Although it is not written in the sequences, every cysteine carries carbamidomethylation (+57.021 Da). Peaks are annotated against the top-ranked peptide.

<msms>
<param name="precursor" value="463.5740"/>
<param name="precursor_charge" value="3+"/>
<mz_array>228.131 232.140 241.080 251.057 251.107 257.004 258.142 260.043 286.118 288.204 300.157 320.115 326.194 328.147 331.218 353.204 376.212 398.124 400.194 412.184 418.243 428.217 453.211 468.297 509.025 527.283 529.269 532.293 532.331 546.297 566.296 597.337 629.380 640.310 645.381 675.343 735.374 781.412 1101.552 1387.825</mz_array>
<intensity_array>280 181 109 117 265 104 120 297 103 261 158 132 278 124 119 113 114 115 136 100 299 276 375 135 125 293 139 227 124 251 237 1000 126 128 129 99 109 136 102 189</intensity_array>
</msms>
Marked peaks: y3+ at 376.212 | y6+ at 735.374 | y2-NH3+ at 258.142
Peptide: LTPDNIDMITQK [60%]; something unlisted [40%]
Observed mass: 1387.700 Da

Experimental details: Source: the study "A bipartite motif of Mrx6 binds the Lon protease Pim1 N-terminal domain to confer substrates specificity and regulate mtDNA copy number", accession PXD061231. Sample organism: Saccharomyces cerevisiae. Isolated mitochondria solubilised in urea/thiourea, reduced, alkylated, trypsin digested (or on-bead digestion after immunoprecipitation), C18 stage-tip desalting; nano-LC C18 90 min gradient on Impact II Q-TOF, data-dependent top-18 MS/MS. Recorded for this sample: material: mitochondria. The sample was digested using trypsin. Instrument used: impact II. Multiply charged fragments may be listed at their singly charged m/z, since the data were charge-deconvoluted.